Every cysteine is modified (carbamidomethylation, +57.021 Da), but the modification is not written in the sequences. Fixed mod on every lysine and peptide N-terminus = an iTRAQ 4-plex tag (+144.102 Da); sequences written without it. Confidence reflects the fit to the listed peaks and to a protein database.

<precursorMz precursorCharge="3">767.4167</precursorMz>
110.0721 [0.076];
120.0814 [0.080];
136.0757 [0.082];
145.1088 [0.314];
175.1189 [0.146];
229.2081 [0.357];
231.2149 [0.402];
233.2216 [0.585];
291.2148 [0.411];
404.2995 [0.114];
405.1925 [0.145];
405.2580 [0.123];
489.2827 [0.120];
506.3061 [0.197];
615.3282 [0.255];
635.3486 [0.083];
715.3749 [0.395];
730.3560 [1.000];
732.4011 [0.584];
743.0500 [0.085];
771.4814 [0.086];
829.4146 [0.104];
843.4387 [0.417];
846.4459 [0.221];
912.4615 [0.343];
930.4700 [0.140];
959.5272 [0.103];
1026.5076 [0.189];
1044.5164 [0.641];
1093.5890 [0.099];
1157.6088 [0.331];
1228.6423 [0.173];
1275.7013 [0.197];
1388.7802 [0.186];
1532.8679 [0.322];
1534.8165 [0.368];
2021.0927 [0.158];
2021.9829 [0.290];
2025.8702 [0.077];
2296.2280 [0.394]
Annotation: y1 = 291.2148 | y2 = 405.2580 | y3 = 506.3061 | y4 = 635.3486 | y5 = 732.4011 | y6 = 846.4459 | y7 = 959.5272 | b2 = 405.1925 | b4 = 615.3282 | b5 = 730.3560 | b6 = 843.4387 | b7 = 930.4700 | b8 = 1044.5164 | b9 = 1157.6088 | b10 = 1228.6423 | y3-NH3 = 489.2827 | y5-NH3 = 715.3749 | y6-NH3 = 829.4146 | b7-H2O = 912.4615 | b8-H2O = 1026.5076 | tag ion = 145.1088
Candidate: EMPLDISNIAILNPETNK
Posterior probability: 99%
Mods: only the fixed ones
Formula: C95[13C]6H170N24[15N]2O32S
Calculated mass: 2299.2337 Da
Precursor mass error: -2.4 ppm
Bonds covered: 15 of 17
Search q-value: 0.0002
Source protein: Large ribosomal subunit protein uL24 (rplX, Q5F5T8)
Observed mass: 2299.228 Da

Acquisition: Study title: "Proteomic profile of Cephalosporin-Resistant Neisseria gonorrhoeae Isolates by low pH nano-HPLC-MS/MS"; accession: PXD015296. Taxonomy: Neisseria gonorrhoeae. Sample conditions: material: cells; medium: GC agar; time: 20 h growth; extract: whole-cell lysate, tryptic peptides; itraq channels: reference strain ATCC 49226 (114) and three cephalosporin-resistant clinical isolates (115, 116, 117). Protease used: trypsin. The mass spectrometer used for acquisition was Q Exactive.